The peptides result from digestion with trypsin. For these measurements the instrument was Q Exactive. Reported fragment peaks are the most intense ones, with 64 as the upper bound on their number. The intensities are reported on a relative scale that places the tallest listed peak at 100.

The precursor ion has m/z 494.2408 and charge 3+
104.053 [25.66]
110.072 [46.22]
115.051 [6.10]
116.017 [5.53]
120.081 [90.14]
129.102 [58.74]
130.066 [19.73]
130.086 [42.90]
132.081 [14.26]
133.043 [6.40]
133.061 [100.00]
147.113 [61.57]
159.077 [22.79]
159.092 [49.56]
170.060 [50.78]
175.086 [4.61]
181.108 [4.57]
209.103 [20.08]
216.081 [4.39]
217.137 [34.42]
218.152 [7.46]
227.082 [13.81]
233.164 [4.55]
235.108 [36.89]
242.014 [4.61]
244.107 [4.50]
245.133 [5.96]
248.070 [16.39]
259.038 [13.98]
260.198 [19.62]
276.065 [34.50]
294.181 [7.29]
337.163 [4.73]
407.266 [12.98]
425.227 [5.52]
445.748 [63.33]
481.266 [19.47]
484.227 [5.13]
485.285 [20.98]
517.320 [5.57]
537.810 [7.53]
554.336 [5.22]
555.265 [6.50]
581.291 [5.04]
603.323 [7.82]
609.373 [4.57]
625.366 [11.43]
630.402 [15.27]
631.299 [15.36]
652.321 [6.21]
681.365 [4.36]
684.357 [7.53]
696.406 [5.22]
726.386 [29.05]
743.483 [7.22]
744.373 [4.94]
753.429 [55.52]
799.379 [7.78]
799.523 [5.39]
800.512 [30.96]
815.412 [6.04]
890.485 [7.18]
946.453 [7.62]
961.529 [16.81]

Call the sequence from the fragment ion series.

The precursor is at m/z 494.2408, its charge is 3+, and its neutral mass is 1479.701 Da.

We read the y series from the C-terminus, starting from water plus a proton (19.018):
y1 147.113: +128.095 = K
y2 260.198: +113.085 = L/I
y3 407.266: +147.068 = F
y4 554.336: +147.070 = F
y5 625.366: +71.030 = A
y6 696.406: +71.040 = A
y7 753.429: +57.023 = G
y8 890.485: +137.056 = H
y9 961.529: +71.044 = A
From the end of the y ladder to the whole peptide (MH+): 519.18 = an open gap

Reading, N- to C-terminus: [519.18 Da]AHGAAFFLK (unresolved stretches are given as masses). L = Leu or Ile.

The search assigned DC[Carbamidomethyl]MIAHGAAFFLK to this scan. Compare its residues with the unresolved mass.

519.18 Da is DC[Carbamidomethyl]MI, whose residues add up to 519.182.
Calculated mass 1479.700 Da; observed 1479.701 Da.

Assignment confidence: high
Fragment ions: 120.081 (immonium F), 445.748 (y8++), 147.113 (y1), 129.102 (y1-H2O), 753.429 (y7), 110.072 (immonium H), 130.086 (y1-NH3), 276.065 (b2), 217.137 (internal-MI-CO), 104.053 (immonium M), 209.103 (internal-AH), 260.198 (y2), 481.266 (y9++), 961.529 (y9), 248.070 (a2), 407.266 (y3), 625.366 (y5), 603.323 (y11++), 537.810 (y10++), 890.485 (y8), 133.043 (immonium C(cam)), 245.133 (internal-MI), 696.406 (y6), 554.336 (y4), 337.163 (internal-AHGA), 181.108 (internal-AH-CO)